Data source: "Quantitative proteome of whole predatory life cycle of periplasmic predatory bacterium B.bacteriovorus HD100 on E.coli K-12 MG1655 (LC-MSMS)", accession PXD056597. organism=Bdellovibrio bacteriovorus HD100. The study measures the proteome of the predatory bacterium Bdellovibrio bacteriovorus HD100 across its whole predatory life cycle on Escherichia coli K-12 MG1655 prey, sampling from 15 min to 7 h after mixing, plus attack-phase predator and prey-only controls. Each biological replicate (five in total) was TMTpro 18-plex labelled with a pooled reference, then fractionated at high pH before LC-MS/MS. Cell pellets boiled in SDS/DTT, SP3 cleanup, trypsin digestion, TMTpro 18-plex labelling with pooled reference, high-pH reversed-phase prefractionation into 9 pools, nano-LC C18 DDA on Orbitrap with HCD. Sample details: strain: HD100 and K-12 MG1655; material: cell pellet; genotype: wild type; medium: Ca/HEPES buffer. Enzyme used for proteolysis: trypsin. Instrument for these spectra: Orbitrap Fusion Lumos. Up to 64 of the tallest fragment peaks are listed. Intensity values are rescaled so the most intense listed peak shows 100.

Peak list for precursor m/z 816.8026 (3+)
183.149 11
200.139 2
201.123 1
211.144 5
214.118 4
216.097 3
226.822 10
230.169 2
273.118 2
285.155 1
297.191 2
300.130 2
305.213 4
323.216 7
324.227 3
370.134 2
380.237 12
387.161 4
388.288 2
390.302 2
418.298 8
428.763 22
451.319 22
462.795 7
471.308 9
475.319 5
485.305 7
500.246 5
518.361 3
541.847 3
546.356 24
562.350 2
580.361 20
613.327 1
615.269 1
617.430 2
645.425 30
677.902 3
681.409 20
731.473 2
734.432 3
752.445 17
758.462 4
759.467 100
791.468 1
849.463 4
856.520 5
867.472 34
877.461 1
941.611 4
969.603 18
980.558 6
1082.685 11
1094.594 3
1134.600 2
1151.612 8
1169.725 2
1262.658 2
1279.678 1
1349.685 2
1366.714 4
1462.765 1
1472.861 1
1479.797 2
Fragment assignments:
* 183.149 = internal PI-CO
* 201.123 = internal LS
* 211.144 = internal PI
* 214.118 = internal VN
* 216.097 = internal SQ
* 273.118 = internal SQG
* 285.155 = internal AVN
* 300.130 = internal QGN
* 305.213 = cleaved tag
* 324.227 = internal PIL
* 387.161 = internal SQGN
* 390.302 = a1
* 418.298 = b1
* 451.319 = y1
* 475.319 = b2
* 518.361 = a3
* 546.356 = b3
* 562.350 = y2-H2O
* 580.361 = y2
* 617.430 = a4
* 645.425 = b4
* 681.409 = y3
* 731.473 = a5
* 734.432 = y4-H2O
* 752.445 = y4
* 759.467 = b5
* 849.463 = y5-H2O
* 856.520 = b6
* 867.472 = y5
* 941.611 = a7
* 969.603 = b7
* 980.558 = y6
* 1082.685 = b8
* 1094.594 = y7
* 1134.600 = y8-NH3
* 1151.612 = y8
* 1169.725 = b9
* 1262.658 = y9-NH3
* 1279.678 = y9
* 1349.685 = y10-NH3
* 1366.714 = y10
* 1462.765 = y11-NH3
* 1479.797 = y11
Peptide matches:
1) [TMTpro]-IGAVNPILSQGNIDATEK[TMTpro] (firm)
Mods: a TMTpro tag on the N-terminus and a TMTpro tag on K18 | Precursor error: -0.9 ppm | Matched intensity: 80% | Species: Bdellovibrio bacteriovorus | Neutral mass: 2447.386 Da